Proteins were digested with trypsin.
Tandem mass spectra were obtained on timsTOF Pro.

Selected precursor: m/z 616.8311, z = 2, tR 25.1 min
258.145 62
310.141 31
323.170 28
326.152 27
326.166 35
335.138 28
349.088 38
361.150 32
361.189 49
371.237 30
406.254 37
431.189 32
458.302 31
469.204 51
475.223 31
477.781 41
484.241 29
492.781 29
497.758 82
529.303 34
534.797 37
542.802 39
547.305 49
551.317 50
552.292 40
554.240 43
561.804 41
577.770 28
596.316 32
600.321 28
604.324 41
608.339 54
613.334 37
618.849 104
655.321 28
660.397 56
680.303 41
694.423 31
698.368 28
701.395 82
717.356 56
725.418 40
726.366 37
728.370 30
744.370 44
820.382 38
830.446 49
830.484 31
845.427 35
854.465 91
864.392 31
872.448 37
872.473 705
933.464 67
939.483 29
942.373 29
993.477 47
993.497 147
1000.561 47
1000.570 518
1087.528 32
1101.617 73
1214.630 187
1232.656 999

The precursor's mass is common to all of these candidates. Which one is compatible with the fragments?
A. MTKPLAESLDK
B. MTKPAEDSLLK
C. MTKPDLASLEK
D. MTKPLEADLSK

MTKPDLASLEK, option C.

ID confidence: 99%
Ions assigned: {"258.145": "y2-H2O+", "361.189": "b3+", "484.241": "int. PDLAS", "529.303": "y5-H2O+", "542.802": "y10-NH3++", "547.305": "y5+", "551.317": "y10++", "660.397": "y6+", "854.465": "y8-H2O+", "872.473": "y8+", "939.483": "b9-H2O+", "1000.570": "y9+", "1101.617": "y10+", "1232.656": "precursor+"}